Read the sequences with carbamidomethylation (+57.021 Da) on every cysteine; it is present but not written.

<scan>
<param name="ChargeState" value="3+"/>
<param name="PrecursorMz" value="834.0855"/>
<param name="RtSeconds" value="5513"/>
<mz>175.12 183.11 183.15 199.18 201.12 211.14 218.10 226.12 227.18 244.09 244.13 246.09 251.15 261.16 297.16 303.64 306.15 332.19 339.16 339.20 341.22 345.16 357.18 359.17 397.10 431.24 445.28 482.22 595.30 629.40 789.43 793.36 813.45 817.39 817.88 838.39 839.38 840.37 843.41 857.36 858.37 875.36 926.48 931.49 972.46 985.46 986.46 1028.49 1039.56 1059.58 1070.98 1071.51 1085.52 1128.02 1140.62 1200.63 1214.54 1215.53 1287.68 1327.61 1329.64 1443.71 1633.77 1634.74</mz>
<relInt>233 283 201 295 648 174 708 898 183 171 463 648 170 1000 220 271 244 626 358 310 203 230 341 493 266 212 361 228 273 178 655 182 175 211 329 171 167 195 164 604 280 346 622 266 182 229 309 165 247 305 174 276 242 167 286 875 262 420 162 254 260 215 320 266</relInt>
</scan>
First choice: EVQM[Oxidation]HSFPLQFTLHCALLANK, 0.99
Modifications: oxidation on M4
Precursor error: -2.2 ppm
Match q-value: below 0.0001
From protein: Leucine-rich PPR motif-containing protein, mitochondrial (LRPPRC, P42704)
Taxon: Homo sapiens
Stretches of unproven order: E1-Q3, M4-F7, P8-L9, A16-L17, N20-K21
Annotated peaks: 201.12 a2; 244.13 y2-NH3; 261.16 y2; 332.19 y3; 339.16 b3-H2O; 339.20 PLQ internal; 345.16 CAL internal; 357.18 b3; 445.28 y4; 482.22 LHCA internal; 629.40 y6; 789.43 y7; 813.45 y14 2+; 857.36 b7-H2O; 875.36 b7; 926.48 y8; 1028.49 b17 2+; 1039.56 y9; 1085.52 b9; 1140.62 y10; 1287.68 y11

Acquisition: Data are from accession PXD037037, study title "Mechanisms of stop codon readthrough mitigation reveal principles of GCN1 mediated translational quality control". Organisms in this study: Caenorhabditis elegans and Homo sapiens. The digesting enzyme was trypsin. Peptides were fragmented with HCD and the spectra were recorded on Q Exactive HF.